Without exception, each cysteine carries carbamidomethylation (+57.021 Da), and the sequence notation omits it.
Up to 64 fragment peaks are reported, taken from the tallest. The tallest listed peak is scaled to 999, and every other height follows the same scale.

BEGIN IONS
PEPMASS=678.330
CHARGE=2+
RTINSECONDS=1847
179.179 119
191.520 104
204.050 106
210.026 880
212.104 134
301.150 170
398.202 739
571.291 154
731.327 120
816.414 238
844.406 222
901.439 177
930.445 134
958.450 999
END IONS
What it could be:
1. RQQSACIGGPPNA - 0.99
Mods: only the fixed ones
Theoretical neutral mass: 1354.6412 Da
Share of listed intensity explained: 65%
Source protein: Signal transducer and activator of transcription 1-alpha/beta (STAT1, P42224)
Position in protein: 242-254
Peptide ends: one end was not made by the enzyme
Order taken from the database: R1-A5, P11-A13
Peak identities:
  301.150 y3+
  398.202 y4+
  571.291 b5+
  731.327 b6+
  844.406 b7+
  958.450 b9+
  816.414 a7+
  212.104 int(PN)

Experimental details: enzyme=trypsin. Acquisition: HCD on Q Exactive.